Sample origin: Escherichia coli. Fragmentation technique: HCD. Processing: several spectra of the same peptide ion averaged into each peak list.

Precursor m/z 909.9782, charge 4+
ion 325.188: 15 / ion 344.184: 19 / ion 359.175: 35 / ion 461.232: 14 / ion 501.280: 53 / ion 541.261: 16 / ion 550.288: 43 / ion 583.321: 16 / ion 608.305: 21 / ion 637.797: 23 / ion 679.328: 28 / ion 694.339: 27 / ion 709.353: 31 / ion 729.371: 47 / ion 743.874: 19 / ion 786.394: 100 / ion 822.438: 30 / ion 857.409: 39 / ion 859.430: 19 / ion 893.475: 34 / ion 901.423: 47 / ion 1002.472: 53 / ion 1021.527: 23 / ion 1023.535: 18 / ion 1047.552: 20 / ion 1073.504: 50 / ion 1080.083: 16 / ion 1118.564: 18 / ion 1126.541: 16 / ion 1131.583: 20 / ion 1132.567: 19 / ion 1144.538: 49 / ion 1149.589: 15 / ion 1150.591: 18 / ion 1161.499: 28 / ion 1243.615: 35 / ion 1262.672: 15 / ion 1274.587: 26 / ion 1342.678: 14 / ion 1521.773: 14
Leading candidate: TDPNLTVFNNVVTSRPYTIEILQQALTFANEK - 90%
Mods: none
Monoisotopic mass: 3635.8835 Da
Explained intensity: 30%
Bond coverage: 11 of 31
Taxon: Escherichia coli
Residues whose order the peaks leave open: T1-L5, T6-N9, N10-E20, A29-K32
Interpreted peaks: b9 (1002.47), y8 (893.48), y6 (709.35), y7 (822.44), y9 (1021.53), y5 (608.31), b20^2 (1131.58), y10-NH3 (1132.57), TIE internal (344.18), y10+i (1150.59), b5 (541.26), y11 (1262.67), y10 (1149.59), PNL internal (325.19), y4 (461.23)